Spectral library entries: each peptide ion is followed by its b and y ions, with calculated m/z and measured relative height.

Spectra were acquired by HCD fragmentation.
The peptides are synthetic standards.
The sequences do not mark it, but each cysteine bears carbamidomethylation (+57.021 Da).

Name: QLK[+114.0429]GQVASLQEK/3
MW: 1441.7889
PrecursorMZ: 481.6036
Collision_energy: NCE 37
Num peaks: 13
147.1128 170 y1
242.1499 310 b2
259.1526 30 y4^2
276.1554 320 y2
404.2140 300 y3
484.2878 160 b3
517.2980 340 y4
541.3093 220 b4
604.3301 999 y5
669.3679 70 b5
675.3672 929 y6
774.4356 180 y7
959.5156 40 y9

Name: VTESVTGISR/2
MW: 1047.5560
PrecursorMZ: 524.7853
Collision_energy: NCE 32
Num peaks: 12
175.1190 200 y1
201.1234 290 b2
262.1510 120 y2
375.2350 60 y3
417.1980 50 b4
432.2565 569 y4
533.3042 769 y5
632.3726 270 y6
719.4046 789 y7
848.4472 999 y8
874.4517 50 b9
949.4949 330 y9

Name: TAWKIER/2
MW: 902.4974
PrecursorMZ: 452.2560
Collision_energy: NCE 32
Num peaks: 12
173.0921 220 b2
175.1190 290 y1
273.1739 60 y4^2
304.1616 130 y2
359.1714 30 b3
366.2136 410 y5^2
401.7321 210 y6^2
417.2456 749 y3
545.3406 999 y4
600.3504 40 b5
731.4199 919 y5
802.4570 90 y6

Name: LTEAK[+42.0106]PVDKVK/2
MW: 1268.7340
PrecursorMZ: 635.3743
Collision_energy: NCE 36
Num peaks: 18
147.1128 80 y1
215.1390 150 b2
246.1812 60 y2
344.1816 50 b3
374.2762 150 y3
415.2187 60 b4
428.2686 50 y7^2
463.7871 20 y8^2
489.3031 140 y4
528.3084 20 y9^2
578.8323 40 y10^2
585.3243 20 b5
588.3715 40 y5
685.4243 999 y6
855.5298 160 y7
926.5670 210 y8
1055.6095 150 y9
1156.6572 50 y10